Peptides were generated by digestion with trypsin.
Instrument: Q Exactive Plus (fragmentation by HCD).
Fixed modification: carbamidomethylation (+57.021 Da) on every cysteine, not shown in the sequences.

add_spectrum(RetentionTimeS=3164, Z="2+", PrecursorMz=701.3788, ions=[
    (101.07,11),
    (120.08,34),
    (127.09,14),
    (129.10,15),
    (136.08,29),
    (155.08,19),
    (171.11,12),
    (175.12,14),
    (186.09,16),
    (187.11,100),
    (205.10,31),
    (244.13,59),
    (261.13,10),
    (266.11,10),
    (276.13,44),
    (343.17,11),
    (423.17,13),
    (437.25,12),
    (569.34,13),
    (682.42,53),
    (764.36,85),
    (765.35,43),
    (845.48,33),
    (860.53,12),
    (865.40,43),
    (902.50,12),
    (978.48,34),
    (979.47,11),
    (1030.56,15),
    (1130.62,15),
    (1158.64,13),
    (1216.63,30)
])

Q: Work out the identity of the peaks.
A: 187.11: y2 +PA, 244.13: y3 +G, 343.17: b3 +RAD, 569.34: b5 +IL, 682.42: b6 +L, 845.48: b7 +Y, 902.50: b8 +G, 1030.56: b9 +Q, 1158.64: b10 +Q, 101.07: imm(Q), 136.08: imm(Y)

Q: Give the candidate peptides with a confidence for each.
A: RADILLYGQQGPA (secure)

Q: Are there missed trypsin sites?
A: Missed cleavage count: 1; located after R1.

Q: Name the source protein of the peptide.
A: Soluble lytic murein transglycosylase SdpA (sdpA, A0A0H3C7P1), residues 209 to 221.

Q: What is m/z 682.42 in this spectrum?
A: m/z 682.42 = b6; the first 6 residues (RADILL), charge 1+.